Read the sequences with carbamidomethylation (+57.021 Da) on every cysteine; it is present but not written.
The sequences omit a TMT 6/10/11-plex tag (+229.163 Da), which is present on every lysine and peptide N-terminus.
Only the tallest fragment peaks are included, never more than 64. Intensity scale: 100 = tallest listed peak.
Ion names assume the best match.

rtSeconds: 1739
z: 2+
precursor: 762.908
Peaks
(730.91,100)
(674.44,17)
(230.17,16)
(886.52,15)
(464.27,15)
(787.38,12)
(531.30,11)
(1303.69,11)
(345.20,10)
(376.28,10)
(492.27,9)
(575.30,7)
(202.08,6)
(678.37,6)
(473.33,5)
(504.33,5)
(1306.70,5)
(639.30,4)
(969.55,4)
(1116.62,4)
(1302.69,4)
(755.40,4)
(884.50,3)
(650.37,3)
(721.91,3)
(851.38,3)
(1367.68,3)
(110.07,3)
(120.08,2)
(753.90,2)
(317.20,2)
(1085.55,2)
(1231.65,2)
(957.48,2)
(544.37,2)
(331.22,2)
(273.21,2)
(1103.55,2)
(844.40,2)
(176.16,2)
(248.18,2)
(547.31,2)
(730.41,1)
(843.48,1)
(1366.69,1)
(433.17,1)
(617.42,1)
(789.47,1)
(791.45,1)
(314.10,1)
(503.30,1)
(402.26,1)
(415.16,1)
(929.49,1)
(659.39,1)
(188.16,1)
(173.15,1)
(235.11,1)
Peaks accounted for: 376.28 is y_1 +K; 504.33 is y_2 +Q; 617.42 is y_3 +L; 674.44 is y_4 +G; 789.47 is y_5 +D; 886.52 is y_6 +P; 345.20 is b_1 +D; 492.27 is b_2 +F; 639.30 is b_3 +M[Oxidation]; 851.38 is b_5 +PD; 969.55 is y_7-CH4SO; 1116.62 is y_8-CH4SO; 575.30 is b_3-CH4SO; 787.38 is b_5-CH4SO; 844.40 is b_6-CH4SO; 957.48 is b_7-CH4SO; 1085.55 is b_8-CH4SO; 317.20 is a_1; 464.27 is a_2; 730.91 is precursor-CH4SO²⁺; 753.90 is precursor-H2O²⁺; 120.08 is imm F; 230.17 is intact tag
Match: DFM[Oxidation]PDGLQK, high
Modifications: oxidation on M3; Formula: C62[13C]8H111N13[15N]2O20S; Calculated monoisotopic mass: 1523.8060 Da; Intensity explained: 72%; Backbone bonds with an ion: 8 of 8; Measured neutral mass: 1523.801 Da; Residues whose order the peaks leave open: none

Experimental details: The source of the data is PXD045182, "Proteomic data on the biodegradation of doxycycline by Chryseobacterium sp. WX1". Species sampled: Chryseobacterium sp. P567. Cells lysed in 8 M urea/1% SDS with sonication, BCA quantified, reduced, alkylated, digested; peptides TMT-labelled, pooled, fractionated by high-pH C18 UPLC; fractions analysed on Orbitrap Exploris 480. Conditions of this sample: strain: WX1; material: cells; time: 24 h; medium: doxycycline degradation medium. The protease used was trypsin. MS2 spectra: HCD, acquired on Orbitrap Exploris 480.